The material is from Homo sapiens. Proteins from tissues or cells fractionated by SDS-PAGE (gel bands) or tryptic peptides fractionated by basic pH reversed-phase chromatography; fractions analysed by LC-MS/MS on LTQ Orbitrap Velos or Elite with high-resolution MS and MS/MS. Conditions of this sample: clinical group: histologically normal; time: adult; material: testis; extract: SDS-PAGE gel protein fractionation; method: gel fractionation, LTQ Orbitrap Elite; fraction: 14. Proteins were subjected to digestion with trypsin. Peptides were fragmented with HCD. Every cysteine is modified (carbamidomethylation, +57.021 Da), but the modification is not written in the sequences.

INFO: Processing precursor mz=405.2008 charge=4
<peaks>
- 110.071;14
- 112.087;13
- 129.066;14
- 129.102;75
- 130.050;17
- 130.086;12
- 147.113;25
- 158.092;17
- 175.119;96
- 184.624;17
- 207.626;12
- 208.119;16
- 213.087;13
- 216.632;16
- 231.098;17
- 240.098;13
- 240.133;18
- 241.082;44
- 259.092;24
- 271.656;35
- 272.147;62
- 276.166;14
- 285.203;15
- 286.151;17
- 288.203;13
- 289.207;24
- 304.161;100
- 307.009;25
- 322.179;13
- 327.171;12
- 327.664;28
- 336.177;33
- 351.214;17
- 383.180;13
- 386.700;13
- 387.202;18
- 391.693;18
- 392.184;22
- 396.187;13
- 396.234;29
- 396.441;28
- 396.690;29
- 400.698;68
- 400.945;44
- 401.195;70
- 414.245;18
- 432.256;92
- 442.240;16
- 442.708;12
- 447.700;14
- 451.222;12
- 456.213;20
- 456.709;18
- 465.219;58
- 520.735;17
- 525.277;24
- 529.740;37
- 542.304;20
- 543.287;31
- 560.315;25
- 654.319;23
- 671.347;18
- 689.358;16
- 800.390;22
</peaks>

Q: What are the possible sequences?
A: {"RKEQEEEEQKER": "99%"}

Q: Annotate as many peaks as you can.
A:
112.087 Imm-R-NH3
158.092 y1-NH3
175.119 y1
207.626 b3++
208.119 y3-NH3++
216.632 y3++
231.098 internal-EE-CO
241.082 internal-EE-H2O
259.092 internal-EE
271.656 b4++
272.147 y4-NH3++
285.203 b2
286.151 y2-H2O
304.161 y2
327.171 b5-H2O++
327.664 b5-NH3++
336.177 b5++
391.693 b6-H2O++
392.184 b6-NH3++
396.187 b9+++
396.234 b3-H2O
400.698 b6++
400.945 parent-NH3++++
401.195 parent-NH3++++ iso1
414.245 b3
432.256 y3
456.213 b7-H2O++
456.709 b7-NH3++
465.219 b7++
520.735 b8-H2O++
525.277 b4-NH3
529.740 b8++
542.304 b4
543.287 y4-NH3
560.315 y4
654.319 b5-NH3
671.347 b5
689.358 y5
800.390 b6

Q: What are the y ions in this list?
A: y1, y2, y3, y4 and y5.

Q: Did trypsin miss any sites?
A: n = 3; after R1, K2 and K10.

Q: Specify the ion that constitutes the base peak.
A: The peak at m/z 304.161 is assigned to y2, which represents the last 2 residues (ER), charge 1+.

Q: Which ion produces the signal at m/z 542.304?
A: m/z 542.304: b4, the first 4 residues (RKEQ), charge 1+.